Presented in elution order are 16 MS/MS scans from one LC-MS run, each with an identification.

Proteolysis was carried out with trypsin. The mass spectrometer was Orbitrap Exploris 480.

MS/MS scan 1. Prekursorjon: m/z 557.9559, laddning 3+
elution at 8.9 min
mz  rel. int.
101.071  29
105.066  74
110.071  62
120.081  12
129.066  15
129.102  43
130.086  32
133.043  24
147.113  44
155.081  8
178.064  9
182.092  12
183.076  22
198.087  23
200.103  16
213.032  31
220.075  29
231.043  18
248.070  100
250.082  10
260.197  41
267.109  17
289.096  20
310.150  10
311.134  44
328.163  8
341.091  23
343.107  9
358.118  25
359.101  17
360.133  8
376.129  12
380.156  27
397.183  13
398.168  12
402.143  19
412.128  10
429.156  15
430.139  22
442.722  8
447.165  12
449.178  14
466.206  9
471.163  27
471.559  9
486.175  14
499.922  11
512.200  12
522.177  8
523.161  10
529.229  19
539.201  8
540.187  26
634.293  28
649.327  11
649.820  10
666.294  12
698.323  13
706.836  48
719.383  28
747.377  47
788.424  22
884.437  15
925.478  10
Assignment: DRNTFIHGNKNDIK
Certainty: 0.90
Labelled peaks:
y1	147.113
y2	260.197
y7	788.424
y8	925.478
b5	634.293
b6	747.377
b7	884.437
b7(2+)	442.722
b11(2+)	649.327
b12(2+)	706.836
y1-18	129.102
y1-17	130.086
b12-17(2+)	698.323
a6	719.383
imm. H	110.071
imm. F	120.081

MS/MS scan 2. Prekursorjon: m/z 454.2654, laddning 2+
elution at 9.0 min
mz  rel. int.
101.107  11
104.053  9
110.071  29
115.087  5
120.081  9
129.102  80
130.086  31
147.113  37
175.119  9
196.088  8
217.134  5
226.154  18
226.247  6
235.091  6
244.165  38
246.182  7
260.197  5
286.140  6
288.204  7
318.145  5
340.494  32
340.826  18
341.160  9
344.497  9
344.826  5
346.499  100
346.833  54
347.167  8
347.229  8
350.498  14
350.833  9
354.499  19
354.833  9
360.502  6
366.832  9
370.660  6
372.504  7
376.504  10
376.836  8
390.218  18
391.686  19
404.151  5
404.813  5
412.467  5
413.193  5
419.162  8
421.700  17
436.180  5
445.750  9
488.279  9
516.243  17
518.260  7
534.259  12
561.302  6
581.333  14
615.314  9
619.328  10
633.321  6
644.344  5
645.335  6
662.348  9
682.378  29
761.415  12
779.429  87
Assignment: KPTSFTVK
Certainty: 0.99
Labelled peaks:
y1	147.113
y2	246.182
y3	347.229
y5	581.333
y6	682.378
y7	779.429
y7(2+)	390.218
b2	226.154
b5	561.302
b6	662.348
b7	761.415
y1-18	129.102
y1-17	130.086
b6-18	644.344
a1	101.107
parent-17(2+)	445.750
int(PTS)	286.140
int(PTSFT)	534.259
int(PTSFTV)	633.321
imm. F	120.081

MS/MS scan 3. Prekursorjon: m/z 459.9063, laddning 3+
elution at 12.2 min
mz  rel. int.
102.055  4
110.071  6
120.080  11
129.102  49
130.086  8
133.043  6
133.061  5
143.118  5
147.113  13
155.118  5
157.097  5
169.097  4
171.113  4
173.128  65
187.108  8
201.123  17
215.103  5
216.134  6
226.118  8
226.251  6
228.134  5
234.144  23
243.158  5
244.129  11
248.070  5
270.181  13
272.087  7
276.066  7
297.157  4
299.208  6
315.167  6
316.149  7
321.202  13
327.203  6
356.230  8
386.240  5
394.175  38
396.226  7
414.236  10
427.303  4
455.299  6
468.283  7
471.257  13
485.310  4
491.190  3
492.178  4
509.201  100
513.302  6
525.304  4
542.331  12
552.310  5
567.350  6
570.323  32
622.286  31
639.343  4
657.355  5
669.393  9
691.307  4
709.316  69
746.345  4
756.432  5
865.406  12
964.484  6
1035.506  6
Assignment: VDKAVGVSIDC[+57.0215]SK
Certainty: 0.99
Labelled peaks:
y1	147.113
y2	234.144
y3	394.175
y4	509.201
y5	622.286
y6	709.316
y8	865.406
y9	964.484
y10	1035.506
b2	215.103
b4	414.236
b5	513.302
b6	570.323
b7	669.393
y1-18	129.102
y1-17	130.086
y2-18	216.134
y4-18	491.190
y4-17	492.178
y6-18	691.307
b4-18	396.226
b6-18	552.310
a2	187.108
a4	386.240
a5	485.310
a6	542.331
int(AV-28)	143.118
int(VG)	157.097
int(AV)	171.113
int(SI-28)	173.128
int(SI)	201.123
int(AVG)	228.134
int(DK)	244.129
int(C[+57.0215]S)	248.070
int(DC[+57.0215])	276.066
int(KAV)	299.208
int(DKA)	315.167
int(SID)	316.149
int(AVGV)	327.203
int(KAVG)	356.230
imm. C(cam)	133.043

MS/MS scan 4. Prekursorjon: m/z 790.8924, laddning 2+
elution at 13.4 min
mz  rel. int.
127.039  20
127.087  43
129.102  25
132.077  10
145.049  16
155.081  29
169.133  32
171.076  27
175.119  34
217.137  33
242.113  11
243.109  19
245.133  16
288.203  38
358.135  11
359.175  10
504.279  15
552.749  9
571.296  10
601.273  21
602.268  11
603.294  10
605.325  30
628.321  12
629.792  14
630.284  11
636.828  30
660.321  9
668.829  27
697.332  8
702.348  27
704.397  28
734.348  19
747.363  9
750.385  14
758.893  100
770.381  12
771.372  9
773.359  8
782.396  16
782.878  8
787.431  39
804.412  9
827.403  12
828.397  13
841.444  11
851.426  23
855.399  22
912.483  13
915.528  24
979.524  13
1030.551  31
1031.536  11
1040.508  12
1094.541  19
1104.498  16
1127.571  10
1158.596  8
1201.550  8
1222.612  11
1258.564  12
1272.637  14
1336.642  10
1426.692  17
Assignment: LMNQDKM[+15.9949]VTSELR
Certainty: 0.99
Labelled peaks:
y1	175.119
y2	288.203
y4	504.279
y5	605.325
y6	704.397
y7	851.426
y8	979.524
y9	1094.541
y10	1222.612
y11	1336.642
y11(2+)	668.829
y12(2+)	734.348
b2	245.133
b3	359.175
b5	602.268
y7-64	787.431
y8-64	915.528
y9-64	1030.551
y10-17(2+)	603.294
y11-64(2+)	636.828
y11-17(2+)	660.321
y12-64(2+)	702.348
a2	217.137
parent-64(2+)	758.893
int(NQD)	358.135

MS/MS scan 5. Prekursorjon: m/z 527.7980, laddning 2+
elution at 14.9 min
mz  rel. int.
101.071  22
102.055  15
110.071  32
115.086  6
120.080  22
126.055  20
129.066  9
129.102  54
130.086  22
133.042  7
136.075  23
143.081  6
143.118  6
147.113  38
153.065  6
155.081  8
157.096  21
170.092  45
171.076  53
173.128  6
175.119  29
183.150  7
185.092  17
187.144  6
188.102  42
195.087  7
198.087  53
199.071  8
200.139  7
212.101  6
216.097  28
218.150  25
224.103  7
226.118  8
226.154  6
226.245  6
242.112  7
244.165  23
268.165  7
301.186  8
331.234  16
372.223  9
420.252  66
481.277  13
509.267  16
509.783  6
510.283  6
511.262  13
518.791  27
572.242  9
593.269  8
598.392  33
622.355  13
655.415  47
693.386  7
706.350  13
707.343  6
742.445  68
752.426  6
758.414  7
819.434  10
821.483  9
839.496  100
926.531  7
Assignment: QSPSGPGLLAK
Certainty: 0.99
Labelled peaks:
y1	147.113
y2	218.150
y3	331.234
y6	598.392
y7	655.415
y8	742.445
y9	839.496
y9(2+)	420.252
y10	926.531
b2	216.097
y1-18	129.102
y1-17	130.086
y2-18	200.139
y9-18	821.483
b2-18	198.087
b2-17	199.071
b7-18	593.269
b8-18	706.350
b9-18	819.434
a1	101.071
a2	188.102
parent-18(2+)	518.791
int(GP)	155.081
int(SP-28)	157.096
int(SP)	185.092
int(GPG)	212.101
int(PSG-18)	224.103
int(PSG)	242.112
int(PGL)	268.165
int(PSGPGL)	509.267

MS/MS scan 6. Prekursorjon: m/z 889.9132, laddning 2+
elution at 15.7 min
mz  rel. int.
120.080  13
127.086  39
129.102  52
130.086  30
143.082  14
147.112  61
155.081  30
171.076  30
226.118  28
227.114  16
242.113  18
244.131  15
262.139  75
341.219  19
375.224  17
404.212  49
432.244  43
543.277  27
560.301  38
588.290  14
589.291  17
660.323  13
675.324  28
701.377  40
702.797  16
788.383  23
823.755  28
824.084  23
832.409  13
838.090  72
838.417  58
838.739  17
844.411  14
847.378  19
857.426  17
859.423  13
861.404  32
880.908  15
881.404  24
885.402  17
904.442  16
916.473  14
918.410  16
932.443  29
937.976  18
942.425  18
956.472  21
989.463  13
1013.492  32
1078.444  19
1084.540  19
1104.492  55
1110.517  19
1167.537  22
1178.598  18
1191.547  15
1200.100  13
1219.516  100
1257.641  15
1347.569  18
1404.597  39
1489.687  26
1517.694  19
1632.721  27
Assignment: SRLC[+57.0215]ALC[+57.0215]AGDDQGLDK
Certainty: 0.99
Labelled peaks:
y1	147.112
y2	262.139
y3	375.224
y4	432.244
y5	560.301
y6	675.324
y8	847.378
y9	918.410
y10	1078.444
b5	588.290
b6	701.377
b7	861.404
b8	932.443
b9	989.463
b10	1104.492
b11	1219.516
b12	1347.569
b13	1404.597
b13(2+)	702.797
b14	1517.694
b15	1632.721
y1-18	129.102
y1-17	130.086
y2-18	244.131
y5-17	543.277
b2-17	227.114
a8	904.442
a14	1489.687
parent-18(2+)	880.908
parent-17(2+)	881.404

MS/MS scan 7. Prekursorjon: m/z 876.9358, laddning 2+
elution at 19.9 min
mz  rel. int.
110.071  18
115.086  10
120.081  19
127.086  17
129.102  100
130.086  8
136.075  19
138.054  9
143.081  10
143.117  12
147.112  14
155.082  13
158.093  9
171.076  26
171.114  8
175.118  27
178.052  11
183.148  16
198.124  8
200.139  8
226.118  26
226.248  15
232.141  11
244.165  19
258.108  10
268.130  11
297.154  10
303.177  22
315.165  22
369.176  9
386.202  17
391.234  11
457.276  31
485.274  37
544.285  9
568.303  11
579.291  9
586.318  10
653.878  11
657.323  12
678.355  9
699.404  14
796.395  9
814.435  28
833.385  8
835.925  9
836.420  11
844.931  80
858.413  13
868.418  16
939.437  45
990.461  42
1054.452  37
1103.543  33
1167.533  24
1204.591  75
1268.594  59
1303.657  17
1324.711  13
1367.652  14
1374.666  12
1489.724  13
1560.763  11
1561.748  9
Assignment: KADAVTLDGGM[+15.9949]VFEAGR
Certainty: 0.99
Labelled peaks:
y1	175.118
y2	232.141
y3	303.177
y5	579.291
y6	678.355
y9	939.437
y10	1054.452
y11	1167.533
y12	1268.594
y13	1367.652
b2	200.139
b3	315.165
b4	386.202
b5	485.274
b6	586.318
b7	699.404
b8	814.435
y1-17	158.093
y10-64	990.461
y11-64	1103.543
y12-64	1204.591
y15-64	1489.724
b3-18	297.154
b4-17	369.176
b6-18	568.303
b13-18	1303.657
b16-18	1560.763
b16-17	1561.748
a5	457.276
parent-64(2+)	844.931
parent-17(2+)	868.418
int(ADA)	258.108
imm. F	120.081

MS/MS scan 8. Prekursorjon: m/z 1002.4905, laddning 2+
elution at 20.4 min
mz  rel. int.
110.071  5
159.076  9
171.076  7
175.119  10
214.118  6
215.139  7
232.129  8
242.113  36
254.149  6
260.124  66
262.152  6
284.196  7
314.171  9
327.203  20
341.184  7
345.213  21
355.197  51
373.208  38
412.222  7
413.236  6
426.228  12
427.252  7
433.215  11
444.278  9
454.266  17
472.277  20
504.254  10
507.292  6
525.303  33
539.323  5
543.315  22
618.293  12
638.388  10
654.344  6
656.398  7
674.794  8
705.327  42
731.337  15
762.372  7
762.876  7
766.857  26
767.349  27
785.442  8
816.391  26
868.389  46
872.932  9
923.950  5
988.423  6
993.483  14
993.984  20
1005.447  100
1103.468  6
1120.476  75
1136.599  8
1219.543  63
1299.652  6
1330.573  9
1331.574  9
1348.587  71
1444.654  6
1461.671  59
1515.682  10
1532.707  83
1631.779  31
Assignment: TGTIVALEVDHYSNAGNSR
Certainty: 0.99
Labelled peaks:
y1	175.119
y2	262.152
y4	433.215
y5	504.254
y6	618.293
y7	705.327
y8	868.389
y9	1005.447
y10	1120.476
y11	1219.543
y12	1348.587
y12(2+)	674.794
y13	1461.671
y13(2+)	731.337
y14	1532.707
y14(2+)	766.857
y15	1631.779
y15(2+)	816.391
y16(2+)	872.932
b2	159.076
b3	260.124
b4	373.208
b5	472.277
b6	543.315
b7	656.398
b8	785.442
b11	1136.599
b12	1299.652
y9-17	988.423
y12-18	1330.573
y13-17	1444.654
y14-17	1515.682
b3-18	242.113
b4-18	355.197
b5-18	454.266
b6-18	525.303
b7-18	638.388
a3	232.129
a4	345.213
a5	444.278
parent-18(2+)	993.483
parent-17(2+)	993.984
int(TI)	215.139
int(IVA)	284.196
int(ALE)	314.171
int(VALE)	413.236
imm. H	110.071
y12-18+i	1331.574

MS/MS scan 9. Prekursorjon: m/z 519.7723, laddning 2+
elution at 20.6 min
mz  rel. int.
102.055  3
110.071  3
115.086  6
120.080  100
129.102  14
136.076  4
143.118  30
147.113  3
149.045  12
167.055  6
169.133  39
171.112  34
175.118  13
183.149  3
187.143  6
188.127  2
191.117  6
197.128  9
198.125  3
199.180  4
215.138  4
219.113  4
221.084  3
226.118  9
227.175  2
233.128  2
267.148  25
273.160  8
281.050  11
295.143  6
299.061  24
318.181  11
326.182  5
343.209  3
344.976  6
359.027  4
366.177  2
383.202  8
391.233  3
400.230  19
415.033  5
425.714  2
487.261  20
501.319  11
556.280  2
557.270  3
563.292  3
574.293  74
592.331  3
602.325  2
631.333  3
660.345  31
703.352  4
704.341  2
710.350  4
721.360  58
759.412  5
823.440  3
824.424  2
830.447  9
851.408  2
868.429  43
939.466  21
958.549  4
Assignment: VAFFSSGPAR
Certainty: 0.99
Labelled peaks:
y1	175.118
y3	343.209
y4	400.230
y5	487.261
y6	574.293
y7	721.360
y8	868.429
y9	939.466
b2	171.112
b3	318.181
y3-17	326.182
y4-17	383.202
y6-18	556.280
y6-17	557.270
y7-18	703.352
y7-17	704.341
y8-17	851.408
y8-18(2+)	425.714
a2	143.118
int(AF-28)	191.117
int(AF)	219.113
int(GPA)	226.118
int(FF-28)	267.148
int(FF)	295.143
imm. F	120.080

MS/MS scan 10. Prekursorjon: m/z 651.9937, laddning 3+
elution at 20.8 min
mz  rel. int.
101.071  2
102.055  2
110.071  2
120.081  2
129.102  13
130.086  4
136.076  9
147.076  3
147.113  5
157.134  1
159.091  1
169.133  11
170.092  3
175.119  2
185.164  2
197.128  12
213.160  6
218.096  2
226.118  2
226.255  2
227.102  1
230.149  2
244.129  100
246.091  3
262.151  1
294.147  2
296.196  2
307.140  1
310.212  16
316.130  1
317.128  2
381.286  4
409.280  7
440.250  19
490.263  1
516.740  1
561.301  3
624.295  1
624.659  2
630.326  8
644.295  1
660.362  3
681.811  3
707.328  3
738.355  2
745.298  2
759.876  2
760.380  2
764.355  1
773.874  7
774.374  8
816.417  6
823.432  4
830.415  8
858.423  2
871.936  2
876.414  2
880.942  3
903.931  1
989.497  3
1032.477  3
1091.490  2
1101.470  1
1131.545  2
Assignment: EGPRYGETAAVYVAVESR
Certainty: 0.90
Labelled peaks:
y1	175.119
y2	262.151
y4	490.263
y5	561.301
y6	660.362
y7	823.432
b10	1032.477
b10(2+)	516.740
b11	1131.545
a1	102.055
imm. Y	136.076

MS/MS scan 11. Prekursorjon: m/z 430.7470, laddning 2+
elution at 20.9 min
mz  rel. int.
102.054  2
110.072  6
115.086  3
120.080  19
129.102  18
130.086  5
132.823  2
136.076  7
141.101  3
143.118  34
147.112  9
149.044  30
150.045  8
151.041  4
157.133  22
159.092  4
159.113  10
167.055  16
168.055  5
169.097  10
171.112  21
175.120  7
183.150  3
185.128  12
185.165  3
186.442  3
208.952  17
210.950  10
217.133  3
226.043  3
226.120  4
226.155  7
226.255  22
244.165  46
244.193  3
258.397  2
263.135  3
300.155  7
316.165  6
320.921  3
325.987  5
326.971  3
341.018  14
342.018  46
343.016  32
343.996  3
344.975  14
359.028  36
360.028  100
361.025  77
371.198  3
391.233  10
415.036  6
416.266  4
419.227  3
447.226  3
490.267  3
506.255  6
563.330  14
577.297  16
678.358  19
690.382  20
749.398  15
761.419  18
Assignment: VALADFPK
Certainty: 0.99
Labelled peaks:
y1	147.112
y2	244.165
y3	391.233
y4	506.255
y5	577.297
y6	690.382
y7	761.419
b2	171.112
y1-18	129.102
y1-17	130.086
y2-18	226.155
a2	143.118
int(LAD)	300.155
int(LADF)	447.226
imm. F	120.080

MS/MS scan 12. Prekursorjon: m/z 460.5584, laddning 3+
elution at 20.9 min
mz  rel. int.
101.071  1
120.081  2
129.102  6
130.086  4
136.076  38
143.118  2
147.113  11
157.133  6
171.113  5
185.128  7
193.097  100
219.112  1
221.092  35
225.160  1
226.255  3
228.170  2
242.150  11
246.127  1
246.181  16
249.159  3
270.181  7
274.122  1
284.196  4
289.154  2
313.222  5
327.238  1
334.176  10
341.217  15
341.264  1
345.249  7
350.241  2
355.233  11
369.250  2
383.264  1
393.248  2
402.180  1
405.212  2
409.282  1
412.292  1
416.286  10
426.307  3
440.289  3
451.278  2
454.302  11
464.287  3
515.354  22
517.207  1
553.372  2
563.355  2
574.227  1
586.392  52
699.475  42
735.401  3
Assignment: C[+57.0215]LQDGAGDVAFVK
Certainty: 0.90
Labelled peaks:
y1	147.113
y2	246.181
y3	393.248
y4	464.287
y5	563.355
y7	735.401
b2	274.122
b3	402.180
b4	517.207
b5	574.227
y1-18	129.102
y1-17	130.086
y2-18	228.170
a2	246.127
imm. Q	101.071
imm. F	120.081
Likely interfering peptide: GYLAVAVVK, charge 2, m/z 460.28; its peaks: b2 221.092, b3 334.176, y3 345.249, b4 405.212, y4 416.286, y5 515.354, y6 586.392, y7 699.475

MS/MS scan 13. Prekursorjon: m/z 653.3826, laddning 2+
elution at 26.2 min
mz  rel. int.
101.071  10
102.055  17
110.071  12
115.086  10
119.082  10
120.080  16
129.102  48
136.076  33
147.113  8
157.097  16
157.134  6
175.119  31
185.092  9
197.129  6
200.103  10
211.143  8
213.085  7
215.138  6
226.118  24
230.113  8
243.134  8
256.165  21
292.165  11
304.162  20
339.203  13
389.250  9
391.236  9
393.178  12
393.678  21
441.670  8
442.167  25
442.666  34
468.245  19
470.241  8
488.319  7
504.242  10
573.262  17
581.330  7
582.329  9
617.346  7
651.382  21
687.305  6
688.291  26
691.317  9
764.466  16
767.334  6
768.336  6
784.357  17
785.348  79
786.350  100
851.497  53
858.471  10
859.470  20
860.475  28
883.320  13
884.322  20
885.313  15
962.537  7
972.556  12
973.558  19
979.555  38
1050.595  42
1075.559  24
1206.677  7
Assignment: VGVAQSLYVTLR
Certainty: 0.99
Labelled peaks:
y1	175.119
y3	389.250
y4	488.319
y5	651.382
y6	764.466
y7	851.497
y8	979.555
y9	1050.595
y11	1206.677
b2	157.097
b3	256.165
y8-17	962.537
a2	129.102
imm. Q	101.071
imm. Y	136.076

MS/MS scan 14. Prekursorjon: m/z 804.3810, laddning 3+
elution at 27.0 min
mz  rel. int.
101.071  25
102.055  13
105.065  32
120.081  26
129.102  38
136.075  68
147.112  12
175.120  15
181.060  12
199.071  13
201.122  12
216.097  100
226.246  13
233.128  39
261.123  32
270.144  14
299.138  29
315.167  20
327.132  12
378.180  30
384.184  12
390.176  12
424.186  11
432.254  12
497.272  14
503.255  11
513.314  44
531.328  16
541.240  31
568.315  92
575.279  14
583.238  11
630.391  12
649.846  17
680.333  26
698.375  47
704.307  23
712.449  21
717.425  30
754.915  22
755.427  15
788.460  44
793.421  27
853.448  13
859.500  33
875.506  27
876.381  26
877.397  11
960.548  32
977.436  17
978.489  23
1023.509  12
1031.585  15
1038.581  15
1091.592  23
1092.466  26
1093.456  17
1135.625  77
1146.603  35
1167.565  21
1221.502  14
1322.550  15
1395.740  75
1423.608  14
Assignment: SQVSLSLSSVTTEDTATYYC[+57.0215]AK
Certainty: 0.99
Labelled peaks:
y1	147.112
y3	378.180
y4	541.240
y5	704.307
y7	876.381
y8	977.436
y9	1092.466
y10	1221.502
y11	1322.550
y12	1423.608
b2	216.097
b3	315.167
y1-18	129.102
y2-17	201.122
b2-17	199.071
b4-18	384.184
b5-18	497.272
b7-17	698.375
imm. Q	101.071
imm. E	102.055
imm. Y	136.075
Likely interfering peptide: HQATLELTESGVDATAASVVSVAR, charge 3, m/z 804.75; its peaks: y1 175.120, y4 432.254, y6 630.391, b6 680.333, y7 717.425, y8 788.460, b7 793.421, y9 859.500, y10 960.548, b9 1023.509, y11 1031.585, y12 1146.603, b11 1167.565

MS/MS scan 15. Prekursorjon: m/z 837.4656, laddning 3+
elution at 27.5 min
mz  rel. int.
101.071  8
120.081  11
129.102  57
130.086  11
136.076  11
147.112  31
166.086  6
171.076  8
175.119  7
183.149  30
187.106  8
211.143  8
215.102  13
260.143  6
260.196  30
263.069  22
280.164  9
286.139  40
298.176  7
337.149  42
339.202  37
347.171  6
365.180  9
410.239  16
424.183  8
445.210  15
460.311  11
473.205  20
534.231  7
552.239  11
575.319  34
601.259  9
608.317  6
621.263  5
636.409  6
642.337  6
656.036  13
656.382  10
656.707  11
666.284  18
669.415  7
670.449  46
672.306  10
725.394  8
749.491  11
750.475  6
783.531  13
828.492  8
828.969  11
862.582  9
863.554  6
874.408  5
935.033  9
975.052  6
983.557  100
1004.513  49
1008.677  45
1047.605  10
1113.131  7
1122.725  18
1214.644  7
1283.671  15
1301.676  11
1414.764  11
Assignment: DVAMKPPSVYLLPPTREQLSLR
Certainty: 0.90
Labelled peaks:
y1	175.119
y16(2+)	935.033
y17(2+)	983.557
y18(2+)	1047.605
y19(2+)	1113.131
b2	215.102
b3	286.139
y17-17(2+)	975.052
a2	187.106
int(KPPS)	410.239
int(PTREQL)	725.394
imm. Q	101.071
imm. Y	136.076

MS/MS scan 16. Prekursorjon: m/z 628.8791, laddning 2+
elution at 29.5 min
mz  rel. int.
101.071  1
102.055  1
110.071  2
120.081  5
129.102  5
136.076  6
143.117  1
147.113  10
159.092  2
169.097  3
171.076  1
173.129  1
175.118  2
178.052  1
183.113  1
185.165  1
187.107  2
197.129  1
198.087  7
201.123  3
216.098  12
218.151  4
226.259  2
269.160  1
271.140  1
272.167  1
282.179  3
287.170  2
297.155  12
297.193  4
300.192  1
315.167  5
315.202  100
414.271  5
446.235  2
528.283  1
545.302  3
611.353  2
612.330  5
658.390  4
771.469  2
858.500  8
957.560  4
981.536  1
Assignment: LSVVSLLVSSPR
Certainty: 0.90
Labelled peaks:
y1	175.118
y2	272.167
y4	446.235
y5	545.302
y6	658.390
y7	771.469
y8	858.500
y9	957.560
b2	201.123
b3	300.192
y5-17	528.283
b2-18	183.113
b3-18	282.179
a2	173.129